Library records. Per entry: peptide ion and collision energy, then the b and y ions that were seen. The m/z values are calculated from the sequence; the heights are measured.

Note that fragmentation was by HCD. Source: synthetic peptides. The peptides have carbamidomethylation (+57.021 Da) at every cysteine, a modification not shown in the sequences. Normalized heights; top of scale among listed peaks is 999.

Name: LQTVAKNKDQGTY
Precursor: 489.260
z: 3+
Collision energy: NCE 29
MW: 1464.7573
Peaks
182.081 : 330 [y1]; 242.150 : 360 [b2]; 283.129 : 60 [y2]; 340.150 : 10 [y3]; 343.198 : 50 [b3]; 442.266 : 10 [b4]; 468.209 : 30 [y4]; 477.238 : 50 [y8(2+)]; 499.785 : 20 [b9(2+)]; 512.757 : 140 [y9(2+)]
562.291 : 90 [y10(2+)]; 612.815 : 999 [y11(2+)]; 642.849 : 40 [b12(2+)]; 676.844 : 290 [y12(2+)]; 711.331 : 20 [y6]; 825.374 : 70 [y7]; 953.469 : 30 [y8]; 1024.506 : 60 [y9]

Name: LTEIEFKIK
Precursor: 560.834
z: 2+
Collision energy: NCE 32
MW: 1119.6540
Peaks
147.113 : 220 [y1]; 215.139 : 649 [b2]; 260.197 : 140 [y2]; 344.182 : 210 [b3]; 388.292 : 170 [y3]; 389.247 : 80 [y6(2+)]; 453.768 : 110 [y7(2+)]; 457.266 : 30 [b4]; 504.292 : 450 [y8(2+)]; 535.360 : 380 [y4]
586.308 : 30 [b5]; 664.403 : 599 [y5]; 733.377 : 20 [b6]; 777.487 : 719 [y6]; 861.472 : 100 [b7]; 906.529 : 999 [y7]; 974.556 : 40 [b8]; 1007.577 : 500 [y8]

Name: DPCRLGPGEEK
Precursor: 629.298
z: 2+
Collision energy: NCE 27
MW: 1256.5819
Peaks
147.113 : 30 [y1]; 276.155 : 50 [y2]; 523.258 : 20 [y9(2+)]; 556.245 : 10 [b10(2+)]; 559.272 : 20 [y5]; 571.785 : 999 [y10(2+)]; 616.294 : 20 [y6]; 642.303 : 10 [b5]; 699.324 : 10 [b6]; 982.441 : 40 [b9]
1111.484 : 20 [b10]

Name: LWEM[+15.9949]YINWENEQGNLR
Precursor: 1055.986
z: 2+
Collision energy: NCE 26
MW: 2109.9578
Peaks
175.119 : 244 [y1]; 288.203 : 159 [y2]; 300.171 : 213 [b2]; 402.246 : 53 [y3]; 429.213 : 159 [b3]; 459.267 : 308 [y4]; 576.249 : 181 [b4]; 587.326 : 244 [y5]; 716.369 : 159 [y6]; 739.312 : 330 [b5]
768.365 : 11 [y12(2+)]; 830.411 : 436 [y7]; 841.883 : 85 [y13(2+)]; 852.396 : 319 [b6]; 906.404 : 181 [y14(2+)]; 959.454 : 574 [y8]; 966.439 : 128 [b7]; 999.444 : 96 [y15(2+)]; 1145.533 : 446 [y9]; 1152.518 : 117 [b8]
1259.576 : 999 [y10]; 1281.561 : 64 [b9]; 1372.660 : 276 [y11]; 1395.604 : 11 [b10]; 1524.646 : 32 [b11]; 1535.724 : 117 [y12]; 1682.759 : 32 [y13]; 1811.802 : 11 [y14]

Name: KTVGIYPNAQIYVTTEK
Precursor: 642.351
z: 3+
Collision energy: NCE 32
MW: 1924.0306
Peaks
147.113 : 110 [y1]; 230.150 : 40 [b2]; 276.155 : 110 [y2]; 329.218 : 40 [b3]; 370.695 : 30 [y6(2+)]; 377.203 : 250 [y3]; 380.224 : 30 [b7(2+)]; 386.240 : 30 [b4]; 427.237 : 20 [y7(2+)]; 437.245 : 60 [b8(2+)]
472.764 : 130 [b9(2+)]; 478.251 : 579 [y4]; 499.324 : 669 [b5]; 536.793 : 30 [b10(2+)]; 577.319 : 420 [y5]; 593.335 : 30 [b11(2+)]; 632.333 : 150 [y11(2+)]; 662.387 : 689 [b6]; 713.864 : 90 [y12(2+)]; 740.383 : 999 [y6]
759.440 : 20 [b7]; 853.467 : 529 [y7]; 873.483 : 210 [b8]; 944.520 : 140 [b9]; 981.525 : 150 [y8]; 1052.562 : 80 [y9]; 1072.579 : 160 [b10]; 1166.605 : 50 [y10]; 1185.663 : 30 [b11]; 1263.658 : 30 [y11]

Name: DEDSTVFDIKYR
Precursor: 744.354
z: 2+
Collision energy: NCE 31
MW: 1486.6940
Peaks
175.119 : 370 [y1]; 245.077 : 450 [b2]; 338.182 : 140 [y2]; 360.104 : 360 [b3]; 447.136 : 90 [b4]; 466.277 : 180 [y3]; 564.806 : 90 [y9(2+)]; 579.361 : 310 [y4]; 622.320 : 110 [y10(2+)]; 686.841 : 80 [y11(2+)]
694.388 : 290 [y5]; 841.457 : 999 [y6]; 940.525 : 480 [y7]; 1041.573 : 250 [y8]; 1128.605 : 190 [y9]; 1243.632 : 220 [y10]